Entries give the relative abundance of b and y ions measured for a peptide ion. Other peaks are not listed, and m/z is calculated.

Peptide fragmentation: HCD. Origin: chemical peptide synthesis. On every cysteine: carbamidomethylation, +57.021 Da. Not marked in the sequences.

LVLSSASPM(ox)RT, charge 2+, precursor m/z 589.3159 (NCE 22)
-----
> 213.160 100.00 (b2)
> 276.167 4.00 (y2)
> 326.244 37.99 (b3)
> 383.182 2.00 (y7^2)
> 413.276 18.99 (b4)
> 426.698 3.00 (y8^2)
> 483.240 87.01 (y9^2)
> 500.308 6.00 (b5)
> 520.255 41.99 (y4)
> 529.787 20.00 (b10^2)
> 532.774 5.00 (y10^2)
> 571.345 18.01 (b6)
> 607.287 52.00 (y5)
> 658.377 14.00 (b7)
> 678.324 33.01 (y6)
> 765.356 39.99 (y7)
> 852.388 68.99 (y8)
> 902.465 1.00 (b9)
> 965.472 79.00 (y9)
> 1064.541 3.00 (y10)
-----

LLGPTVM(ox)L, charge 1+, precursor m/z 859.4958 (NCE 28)
-----
> 227.175 2.00 (b2)
> 279.137 28.00 (y2)
> 284.197 2.00 (b3)
> 378.206 17.00 (y3)
> 479.253 2.00 (y4)
> 482.297 8.00 (b5)
> 576.306 56.98 (y5)
> 581.366 37.01 (b6)
> 633.328 100.00 (y6)
> 728.401 17.00 (b7)
> 746.412 12.00 (y7)
-----

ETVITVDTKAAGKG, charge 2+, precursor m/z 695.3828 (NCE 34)
-----
> 204.134 8.86 (y2)
> 231.098 50.63 (b2)
> 261.156 12.66 (y3)
> 330.166 58.25 (b3)
> 332.193 12.66 (y4)
> 374.203 1.27 (y8^2)
> 403.230 24.05 (y5)
> 423.738 3.80 (y9^2)
> 443.250 7.59 (b4)
> 474.261 16.46 (y10^2)
> 530.803 12.66 (y11^2)
> 531.325 16.46 (y6)
> 580.338 7.59 (y12^2)
> 630.862 2.53 (y13^2)
> 632.373 37.96 (y7)
> 747.400 48.10 (y8)
> 846.468 37.96 (y9)
> 947.516 100.00 (y10)
> 1060.600 40.50 (y11)
> 1159.668 8.86 (y12)
-----

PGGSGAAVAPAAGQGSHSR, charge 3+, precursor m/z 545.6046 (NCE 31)
-----
> 155.081 5.00 (b2)
> 175.119 2.00 (y1)
> 200.109 1.00 (y3^2)
> 212.103 5.00 (b3)
> 243.625 1.00 (y4^2)
> 262.151 4.00 (y2)
> 272.135 3.00 (y5^2)
> 336.165 2.00 (y6^2)
> 356.156 3.00 (b5)
> 364.675 8.00 (y7^2)
> 399.210 6.00 (y3)
> 400.194 13.00 (y8^2)
> 427.194 12.00 (b6)
> 435.712 4.00 (y9^2)
> 484.239 100.00 (y10^2)
> 486.242 5.00 (y4)
> 498.231 45.00 (b7)
> 519.757 27.00 (y11^2)
> 543.263 24.00 (y5)
> 569.292 10.00 (y12^2)
> 597.299 34.01 (b8)
> 604.810 4.00 (y13^2)
> 640.329 6.00 (y14^2)
> 668.336 33.01 (b9)
> 668.839 1.00 (y15^2)
> 671.322 9.00 (y6)
> 728.343 32.01 (y7)
> 740.866 2.00 (y17^2)
> 769.377 5.00 (y18^2)
> 799.381 23.00 (y8)
> 836.426 8.00 (b11)
> 870.418 14.00 (y9)
> 907.463 1.00 (b12)
> 964.485 2.00 (b13)
> 967.470 43.99 (y10)
> 1038.508 8.00 (y11)
> 1137.576 1.00 (y12)
-----

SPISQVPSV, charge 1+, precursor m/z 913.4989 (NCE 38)
-----
> 185.092 83.98 (b2)
> 205.118 13.00 (y2)
> 298.176 100.00 (b3)
> 302.171 58.98 (y3)
> 385.208 45.00 (b4)
> 401.239 6.00 (y4)
> 513.267 43.99 (b5)
> 612.335 8.00 (b6)
-----

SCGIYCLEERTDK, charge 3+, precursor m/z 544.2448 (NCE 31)
-----
> 147.113 10.00 (y1)
> 248.070 26.00 (b2)
> 260.148 2.00 (y4^2)
> 262.140 3.00 (y2)
> 305.091 14.00 (b3)
> 324.669 2.00 (y5^2)
> 363.187 3.00 (y3)
> 418.175 2.00 (b4)
> 445.733 4.00 (y7^2)
> 519.289 8.00 (y4)
> 525.748 24.00 (y8^2)
> 581.239 2.00 (b5)
> 607.280 77.00 (y9^2)
> 648.331 13.00 (y5)
> 663.822 15.00 (y10^2)
> 692.332 100.00 (y11^2)
> 772.348 9.00 (y12^2)
> 777.374 25.00 (y6)
> 890.458 30.00 (y7)
> 1050.488 23.00 (y8)
> 1213.552 15.00 (y9)
-----

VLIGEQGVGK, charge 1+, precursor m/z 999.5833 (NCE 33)
-----
> 147.113 7.00 (y1)
> 204.134 36.01 (y2)
> 213.160 42.99 (b2)
> 303.203 18.99 (y3)
> 326.244 12.00 (b3)
> 360.224 81.01 (y4)
> 383.265 13.00 (b4)
> 488.283 60.99 (y5)
> 512.308 21.00 (b5)
> 617.325 21.00 (y6)
> 640.366 13.00 (b6)
> 674.347 100.00 (y7)
> 697.388 46.00 (b7)
> 787.431 66.99 (y8)
> 796.456 18.01 (b8)
> 853.478 5.00 (b9)
> 900.515 16.00 (y9)
-----

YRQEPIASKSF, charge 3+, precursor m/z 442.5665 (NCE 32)
-----
> 166.086 4.00 (y1)
> 224.619 3.00 (b3^2)
> 253.118 5.00 (y2)
> 270.145 2.00 (y5^2)
> 289.140 14.00 (b4^2)
> 320.172 22.00 (b2)
> 337.666 64.01 (b5^2)
> 375.213 10.00 (y7^2)
> 381.213 21.00 (y3)
> 394.208 2.00 (b6^2)
> 448.230 33.01 (b3)
> 468.245 22.00 (y4)
> 539.282 60.99 (y5)
> 577.273 100.00 (b4)
> 652.366 7.00 (y6)
> 674.326 27.00 (b5)
> 749.419 4.00 (y7)
> 787.410 5.00 (b6)
-----